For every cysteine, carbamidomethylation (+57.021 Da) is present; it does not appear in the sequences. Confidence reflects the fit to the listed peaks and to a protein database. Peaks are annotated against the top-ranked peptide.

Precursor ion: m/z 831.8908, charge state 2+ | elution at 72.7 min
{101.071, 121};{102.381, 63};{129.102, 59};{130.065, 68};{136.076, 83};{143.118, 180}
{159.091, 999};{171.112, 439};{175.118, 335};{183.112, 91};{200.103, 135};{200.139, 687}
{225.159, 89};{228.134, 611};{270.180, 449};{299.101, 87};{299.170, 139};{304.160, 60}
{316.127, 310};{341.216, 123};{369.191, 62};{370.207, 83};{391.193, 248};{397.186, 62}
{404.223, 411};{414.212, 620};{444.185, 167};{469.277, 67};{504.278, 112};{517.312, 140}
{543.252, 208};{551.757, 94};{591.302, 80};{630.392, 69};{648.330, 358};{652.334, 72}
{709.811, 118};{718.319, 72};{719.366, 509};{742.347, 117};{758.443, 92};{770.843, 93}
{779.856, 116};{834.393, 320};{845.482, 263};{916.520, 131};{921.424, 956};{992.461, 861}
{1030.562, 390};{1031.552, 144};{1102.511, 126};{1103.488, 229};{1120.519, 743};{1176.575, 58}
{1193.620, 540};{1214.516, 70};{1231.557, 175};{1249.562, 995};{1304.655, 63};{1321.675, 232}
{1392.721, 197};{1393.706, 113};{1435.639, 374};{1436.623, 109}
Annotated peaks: 175.118 is y1 | 304.160 is y2 | 391.193 is y3 | 504.278 is y4 | 591.302 is y5 | 648.330 is y6 | 719.366 is y7 | 834.393 is y8 | 921.424 is y9 | 992.461 is y10 | 1120.519 is y11 | 1249.562 is y12 | 1435.639 is y13 | 718.319 is y13 2+ | 228.134 is b2 | 414.212 is b3 | 543.252 is b4 | 742.347 is b6 | 1102.511 is y11-H2O | 1103.488 is y11-NH3 | 551.757 is y11-H2O 2+ | 1231.557 is y12-H2O | 709.811 is y13-NH3 2+ | 397.186 is b3-NH3 | 200.139 is a2 | 200.103 is QA internal | 316.127 is WE internal | 444.185 is WEQ internal | 101.071 is imm. Q | 159.091 is imm. W
Leading candidate: NLWEQASDAGSISER
Certainty: 99%
Other possibilities: nothing close
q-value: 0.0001
From protein: GIY-YIG domain-containing protein (AXG93_4295s1590, A0A176WC33)
Location: 192-206
Organism: Marchantia polymorpha
Residues the ladder does not order: N1-L2

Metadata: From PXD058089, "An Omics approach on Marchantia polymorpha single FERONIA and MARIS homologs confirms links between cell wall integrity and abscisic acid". The sample comes from Marchantia polymorpha. Recorded for this sample: run type: fraction series; material: thallus with rhizoids; pooled conditions: Tak-1, Tak-2, Mpfer-1, Mpmri-1; extract: strong cation exchange fractionation; fraction: SCX fraction 6. Enzymatic digestion was performed using trypsin. Fragmentation was carried out by HCD, with Q Exactive Plus as the instrument.